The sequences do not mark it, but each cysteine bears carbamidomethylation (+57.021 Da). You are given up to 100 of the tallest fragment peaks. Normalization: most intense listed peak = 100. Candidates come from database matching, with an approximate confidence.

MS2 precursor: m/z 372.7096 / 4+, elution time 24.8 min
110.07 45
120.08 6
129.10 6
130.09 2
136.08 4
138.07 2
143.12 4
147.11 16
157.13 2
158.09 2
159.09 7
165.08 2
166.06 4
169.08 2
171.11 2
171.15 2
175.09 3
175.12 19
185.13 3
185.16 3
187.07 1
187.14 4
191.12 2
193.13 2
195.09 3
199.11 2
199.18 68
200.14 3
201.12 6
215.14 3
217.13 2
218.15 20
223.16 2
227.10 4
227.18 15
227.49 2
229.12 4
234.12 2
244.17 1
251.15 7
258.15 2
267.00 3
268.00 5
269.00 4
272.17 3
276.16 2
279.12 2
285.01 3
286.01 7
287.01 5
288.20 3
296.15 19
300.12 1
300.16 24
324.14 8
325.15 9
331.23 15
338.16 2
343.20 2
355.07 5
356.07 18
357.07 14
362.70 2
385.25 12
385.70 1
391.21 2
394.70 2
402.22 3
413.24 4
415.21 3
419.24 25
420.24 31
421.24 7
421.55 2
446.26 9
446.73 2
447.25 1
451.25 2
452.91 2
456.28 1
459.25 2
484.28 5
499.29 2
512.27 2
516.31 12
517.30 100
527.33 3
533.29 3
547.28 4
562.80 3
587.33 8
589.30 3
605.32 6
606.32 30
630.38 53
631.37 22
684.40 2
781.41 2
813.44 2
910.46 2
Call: LLHTLEGHAMPIR, very high
Mods: none
Chemical formula: C66H110N20O17S
Bond coverage: 11 of 12
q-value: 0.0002
Protein: Superkiller complex protein 8 (SKIC8, Q32LN7)
Residues: 182-194
Measured neutral mass: 1486.809 Da
Order not fixed by the main ion series: none
Peak labels:
ion	m/z
Imm-H	110.07
y1-NH3	158.09
y1	175.12
y3²⁺	193.13
a2	199.18
b2	227.18
y2	288.20
int. LEG	300.16
y6²⁺	362.70
y3	385.25
y7²⁺	391.21
y8-H2O²⁺	446.73
b8²⁺	451.25
y9²⁺	512.27
y4	516.31
y10²⁺	562.80
y5	587.33
y7	781.41
y8	910.46

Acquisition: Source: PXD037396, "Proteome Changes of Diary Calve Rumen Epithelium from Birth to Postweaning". Organism of origin: Bos taurus. The peptides result from digestion with trypsin. Tandem mass spectra were obtained on Q Exactive HF by means of HCD fragmentation.